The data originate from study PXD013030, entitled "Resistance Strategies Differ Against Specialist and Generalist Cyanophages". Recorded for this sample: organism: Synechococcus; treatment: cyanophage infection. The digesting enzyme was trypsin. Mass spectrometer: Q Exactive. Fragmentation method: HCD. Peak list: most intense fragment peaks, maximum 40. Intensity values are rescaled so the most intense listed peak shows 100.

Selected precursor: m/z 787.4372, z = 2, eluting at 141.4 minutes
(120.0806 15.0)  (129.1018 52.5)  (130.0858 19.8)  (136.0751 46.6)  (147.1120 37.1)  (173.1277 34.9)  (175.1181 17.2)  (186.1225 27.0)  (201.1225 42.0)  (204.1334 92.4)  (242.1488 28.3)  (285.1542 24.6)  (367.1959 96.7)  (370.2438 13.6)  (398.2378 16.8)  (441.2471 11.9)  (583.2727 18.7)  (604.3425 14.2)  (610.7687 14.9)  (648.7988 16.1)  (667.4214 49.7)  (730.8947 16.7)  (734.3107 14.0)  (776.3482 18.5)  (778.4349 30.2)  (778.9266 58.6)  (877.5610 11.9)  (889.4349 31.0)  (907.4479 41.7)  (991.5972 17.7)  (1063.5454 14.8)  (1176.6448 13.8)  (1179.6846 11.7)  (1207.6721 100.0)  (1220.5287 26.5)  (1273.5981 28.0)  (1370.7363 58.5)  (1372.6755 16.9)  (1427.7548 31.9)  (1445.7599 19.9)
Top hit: LGNLLRPLNSEYGK (very high)
Modifications: none; Calculated mass: 1572.8624 Da; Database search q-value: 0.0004; Neutral mass: 1572.860 Da; Residues the ladder does not order: G2-N3, P7-L8, S10-E11
Peaks accounted for: 147.1120 [y1] | 204.1334 [y2] | 367.1959 [y3] | 583.2727 [y5] | 907.4479 [y8] | 1063.5454 [y9] | 730.8947 [y13 2+] | 285.1542 [b3] | 398.2378 [b4] | 667.4214 [b6] | 877.5610 [b8] | 991.5972 [b9] | 1207.6721 [b11] | 604.3425 [b11 2+] | 1370.7363 [b12] | 1427.7548 [b13] | 129.1018 [y1-H2O] | 130.0858 [y1-NH3] | 186.1225 [y2-H2O] | 889.4349 [y8-H2O] | 370.2438 [a4] | 1179.6846 [a11] | 778.4349 [p-H2O 2+] | 778.9266 [p-NH3 2+] | 136.0751 [immonium Y]